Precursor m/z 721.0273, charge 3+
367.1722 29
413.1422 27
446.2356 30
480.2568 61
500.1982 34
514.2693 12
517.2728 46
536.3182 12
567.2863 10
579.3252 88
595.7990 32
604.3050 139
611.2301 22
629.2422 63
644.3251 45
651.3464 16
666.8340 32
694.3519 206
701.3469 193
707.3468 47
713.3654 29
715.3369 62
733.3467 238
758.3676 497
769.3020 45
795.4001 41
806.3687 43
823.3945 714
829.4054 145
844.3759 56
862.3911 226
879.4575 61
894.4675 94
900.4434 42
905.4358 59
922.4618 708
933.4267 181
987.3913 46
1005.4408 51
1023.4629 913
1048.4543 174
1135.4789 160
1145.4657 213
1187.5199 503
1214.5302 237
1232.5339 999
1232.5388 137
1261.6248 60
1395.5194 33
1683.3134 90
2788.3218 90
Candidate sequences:
- FGVSASAPVM[+15.9949]VAGAAAGGPAAEEK, probability 60%
Neutral mass: 2160.060 Da
Identified fragments: y(8) 758.37, y(7) 701.35, y(9) 829.41, b(14) 1261.62, y(6) 644.33, y(10) 900.44

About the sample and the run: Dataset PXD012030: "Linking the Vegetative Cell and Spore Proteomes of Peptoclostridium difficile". Taxon: Clostridioides difficile 630. Sample conditions: strain: 630; method: 15N metabolic labelling; ZIC-HILIC fractionation; nanoLC FT-ICR MS/MS. Enzyme: trypsin.